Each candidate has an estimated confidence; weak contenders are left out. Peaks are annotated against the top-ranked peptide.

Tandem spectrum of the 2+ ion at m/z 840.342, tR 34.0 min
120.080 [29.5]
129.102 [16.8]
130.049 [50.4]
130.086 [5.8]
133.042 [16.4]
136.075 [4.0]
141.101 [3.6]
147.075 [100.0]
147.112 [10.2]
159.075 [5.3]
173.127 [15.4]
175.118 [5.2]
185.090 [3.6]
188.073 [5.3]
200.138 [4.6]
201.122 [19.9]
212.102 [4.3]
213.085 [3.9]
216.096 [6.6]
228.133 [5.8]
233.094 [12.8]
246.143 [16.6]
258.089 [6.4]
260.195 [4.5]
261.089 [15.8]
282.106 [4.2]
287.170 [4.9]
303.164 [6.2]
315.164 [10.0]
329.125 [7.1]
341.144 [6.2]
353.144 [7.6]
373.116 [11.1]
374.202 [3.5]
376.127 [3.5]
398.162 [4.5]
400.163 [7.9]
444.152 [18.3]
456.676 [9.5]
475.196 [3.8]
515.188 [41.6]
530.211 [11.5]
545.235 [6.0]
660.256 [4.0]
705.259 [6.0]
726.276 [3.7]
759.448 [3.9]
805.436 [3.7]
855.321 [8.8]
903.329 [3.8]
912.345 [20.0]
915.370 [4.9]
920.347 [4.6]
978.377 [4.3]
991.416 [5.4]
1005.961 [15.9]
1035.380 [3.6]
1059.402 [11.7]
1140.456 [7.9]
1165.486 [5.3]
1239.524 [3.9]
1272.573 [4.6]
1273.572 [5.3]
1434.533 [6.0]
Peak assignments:
147.08 → y1 +Q
246.14 → y2 +V
303.16 → y3 +G
374.20 → y4 +A
1165.49 → y11
213.09 → b2 +DP
373.12 → b3 +C(cam)
444.15 → b4 +A
515.19 → b5 +A
726.28 → b7 +PN
855.32 → b8 +E
912.35 → b9 +G
1059.40 → b10 +F
1434.53 → b14
130.05 → y1-NH3
228.13 → y2-H2O
185.09 → a2
159.08 → internal SA
212.10 → internal PN
216.10 → internal SAG
258.09 → internal PC(cam)
315.16 → internal SAGV
329.13 → internal PC(cam)A
341.14 → internal PNE
376.13 → internal C(cam)SAG
398.16 → internal PNEG
400.16 → internal PC(cam)AA
545.24 → internal PNEGF
705.26 → internal PNEGFC(cam)
120.08 → F immonium
133.04 → C(cam) immonium
Assignment: DPC(cam)AAPNEGFC(cam)SAGVQ, almost certain, 99%
Molecular formula: C68H102N20O26S2
Monoisotopic mass: 1678.6716 Da
Share of listed intensity explained: 64%
Source protein: Methylosome protein WDR77 (WDR77, Q9BQA1)
Observed mass: 1678.669 Da
Cleavage: one end was not made by the enzyme
Order not shown by the fragments: D1-P2, P6-N7, C11-S12

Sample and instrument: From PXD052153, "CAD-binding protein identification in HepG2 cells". Species sampled: Homo sapiens. The sample was digested using trypsin. Acquisition details: instrument Q Exactive, fragmentation HCD.